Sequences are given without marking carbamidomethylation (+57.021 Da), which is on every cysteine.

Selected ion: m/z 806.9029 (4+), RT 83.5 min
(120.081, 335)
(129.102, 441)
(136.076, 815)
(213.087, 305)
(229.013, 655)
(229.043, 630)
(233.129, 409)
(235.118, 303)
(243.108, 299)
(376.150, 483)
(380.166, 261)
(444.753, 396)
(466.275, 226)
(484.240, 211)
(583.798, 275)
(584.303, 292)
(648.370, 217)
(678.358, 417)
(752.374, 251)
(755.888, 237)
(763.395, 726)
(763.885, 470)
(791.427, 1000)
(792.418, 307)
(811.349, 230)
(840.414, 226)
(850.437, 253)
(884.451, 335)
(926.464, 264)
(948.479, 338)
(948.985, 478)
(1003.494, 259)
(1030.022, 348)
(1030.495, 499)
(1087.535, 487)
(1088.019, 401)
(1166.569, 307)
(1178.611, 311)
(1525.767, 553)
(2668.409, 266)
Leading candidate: KHSLPDLPYDYGALEPHINAQIMQLHHS
Assignment confidence: 90%
Monoisotopic mass: 3223.5873 Da | Precursor mass error: -1.5 ppm | Share of listed intensity explained: 57% | Source protein: Superoxide dismutase [Mn], mitochondrial (SOD2, P04179) | Position in protein: 25-52 | Protein's organism: Homo sapiens
Peak labels: 136.076 [immonium Y]; 213.087 [internal PD]; 235.118 [internal PH]; 243.108 [y2]; 376.150 [internal PYD]; 380.166 [y3]; 444.753 [b8(2+)]; 466.275 [b4]; 583.798 [b10(2+)]; 584.303 [b10(2+) iso1]; 678.358 [b6]; 763.395 [y13(2+)]; 791.427 [b7]; 850.437 [b15(2+)]; 884.451 [y15(2+)]; 948.479 [y17(2+)]; 948.985 [y17(2+) iso1]; 1030.022 [y18(2+)]; 1087.535 [y19(2+)]; 1166.569 [b10]; 1525.767 [y13]

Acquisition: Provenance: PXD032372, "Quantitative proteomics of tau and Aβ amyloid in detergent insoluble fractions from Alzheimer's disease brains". Sample: Homo sapiens. Digestion enzyme: Lys-N. Peptides were fragmented with HCD and the spectra were recorded on Orbitrap Eclipse.